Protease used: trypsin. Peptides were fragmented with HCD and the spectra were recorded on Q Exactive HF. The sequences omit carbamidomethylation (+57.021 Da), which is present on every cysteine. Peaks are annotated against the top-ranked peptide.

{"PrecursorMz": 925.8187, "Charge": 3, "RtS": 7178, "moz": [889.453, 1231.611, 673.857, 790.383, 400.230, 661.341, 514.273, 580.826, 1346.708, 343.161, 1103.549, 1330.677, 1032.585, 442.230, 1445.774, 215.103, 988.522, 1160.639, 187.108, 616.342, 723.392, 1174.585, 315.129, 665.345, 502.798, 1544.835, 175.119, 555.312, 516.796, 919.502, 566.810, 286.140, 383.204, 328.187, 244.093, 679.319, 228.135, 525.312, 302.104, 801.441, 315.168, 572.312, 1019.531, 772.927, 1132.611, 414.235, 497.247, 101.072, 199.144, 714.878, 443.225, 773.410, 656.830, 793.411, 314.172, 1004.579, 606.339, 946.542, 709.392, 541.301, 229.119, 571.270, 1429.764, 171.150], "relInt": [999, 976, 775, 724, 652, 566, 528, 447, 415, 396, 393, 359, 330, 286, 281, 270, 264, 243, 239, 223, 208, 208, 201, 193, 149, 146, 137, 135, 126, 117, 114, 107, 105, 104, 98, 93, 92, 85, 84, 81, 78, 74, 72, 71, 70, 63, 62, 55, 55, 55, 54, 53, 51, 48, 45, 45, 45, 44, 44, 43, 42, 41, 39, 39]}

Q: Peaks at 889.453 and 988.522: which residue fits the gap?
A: Between the peaks lies a gap of 99.069, matching valine (V), for which the residue mass is 99.068.

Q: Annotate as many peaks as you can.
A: y(1) 175.119, y(3) 400.230, y(4) 514.273, y(5) 661.341, y(6) 790.383, y(7) 889.453, y(8) 988.522, y(9) 1103.549, y(10) 1174.585, y(11) 1231.611, y(12) 1330.677, b(2) 215.103, b(3) 328.187, b(4) 442.230, b(5) 555.312, b(8) 919.502, b(9) 1032.585, b(9)²⁺ 516.796, b(10) 1160.639, b(10)²⁺ 580.826, b(11)²⁺ 616.342, b(12) 1346.708, b(12)²⁺ 673.857, b(13) 1445.774, b(13)²⁺ 723.392, b(14) 1544.835, b(14)²⁺ 772.927, b(15)²⁺ 801.441, y(3)-NH3 383.204, y(4)-NH3 497.247, y(12)-H2O²⁺ 656.830, b(10)-NH3²⁺ 572.312, b(12)-NH3²⁺ 665.345, b(13)-NH3²⁺ 714.878, a(2) 187.108, a(4) 414.235, internal VV-CO 171.150, internal VV 199.144, internal LN 228.135, internal VE 229.119, internal GAD 244.093, internal ADV 286.140, internal DVV 314.172, internal QAD 315.129, internal VGAD 343.161, imm(Q) 101.072

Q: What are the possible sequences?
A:
  DVLNILHNLQADVVGADVVEFNPQR: very strong, 99%

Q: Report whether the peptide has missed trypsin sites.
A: Zero.

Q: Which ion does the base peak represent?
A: The ion y(7) gives the peak at m/z 889.453; it corresponds to the last 7 residues (VEFNPQR), charge 1+.

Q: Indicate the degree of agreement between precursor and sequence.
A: We calculate m/z 925.8190, so the error is -0.3 ppm.

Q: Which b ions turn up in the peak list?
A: b2, b3, b4, b5, b8, b9, b10, b11, b12, b13, b14 and b15.